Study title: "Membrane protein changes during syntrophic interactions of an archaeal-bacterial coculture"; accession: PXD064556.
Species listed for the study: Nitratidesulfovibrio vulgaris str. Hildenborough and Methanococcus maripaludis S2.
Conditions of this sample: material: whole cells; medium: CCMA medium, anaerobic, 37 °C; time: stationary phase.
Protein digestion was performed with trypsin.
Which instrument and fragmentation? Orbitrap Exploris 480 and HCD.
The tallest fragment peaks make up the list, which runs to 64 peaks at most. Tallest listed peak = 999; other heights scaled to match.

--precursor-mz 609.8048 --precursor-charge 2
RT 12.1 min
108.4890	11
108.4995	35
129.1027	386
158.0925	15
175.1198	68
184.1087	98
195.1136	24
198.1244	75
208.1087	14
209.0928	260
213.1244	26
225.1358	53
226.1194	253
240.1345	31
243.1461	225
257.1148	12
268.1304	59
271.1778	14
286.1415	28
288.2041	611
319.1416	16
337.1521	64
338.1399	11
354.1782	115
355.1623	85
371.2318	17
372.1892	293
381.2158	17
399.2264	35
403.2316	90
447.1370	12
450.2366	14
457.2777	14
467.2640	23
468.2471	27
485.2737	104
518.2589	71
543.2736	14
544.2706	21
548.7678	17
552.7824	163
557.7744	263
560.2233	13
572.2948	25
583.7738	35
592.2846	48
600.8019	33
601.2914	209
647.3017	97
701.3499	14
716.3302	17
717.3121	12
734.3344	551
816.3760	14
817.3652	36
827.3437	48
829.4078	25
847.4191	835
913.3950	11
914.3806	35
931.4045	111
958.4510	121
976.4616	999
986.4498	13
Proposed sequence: NKELSEDDLR (high)
Elemental formula: C49H83N15O21
Monoisotopic mass: 1217.5888 Da
Explained intensity: 76%
Bond coverage: 9 of 9
Protein match: Ribosome-recycling factor (frr, Q72DQ9)
Protein positions: 146-155
Species: Nitratidesulfovibrio vulgaris
Measured neutral mass: 1217.595 Da
Stretches of unproven order: none
Peak assignments:
| m/z | ion |
|---|---|
| 158.09 | y1-NH3 |
| 175.12 | y1 |
| 225.14 | b2-H2O |
| 226.12 | b2-NH3 |
| 243.15 | b2 |
| 271.18 | y2-NH3 |
| 288.20 | y2 |
| 354.18 | b3-H2O |
| 355.16 | b3-NH3 |
| 371.23 | internal KEL |
| 372.19 | b3 |
| 403.23 | y3 |
| 447.14 | internal SEDD |
| 457.28 | a4 |
| 467.26 | b4-H2O |
| 468.25 | b4-NH3 |
| 485.27 | b4 |
| 518.26 | y4 |
| 544.27 | y9-NH3²⁺ |
| 552.78 | y9²⁺ |
| 600.80 | precursor-H2O²⁺ |
| 601.29 | precursor-NH3²⁺ |
| 647.30 | y5 |
| 701.35 | b6 |
| 716.33 | y6-H2O |
| 717.31 | y6-NH3 |
| 734.33 | y6 |
| 816.38 | b7 |
| 829.41 | y7-H2O |
| 847.42 | y7 |
| 913.40 | b8-H2O |
| 914.38 | b8-NH3 |
| 931.40 | b8 |
| 958.45 | y8-H2O |
| 976.46 | y8 |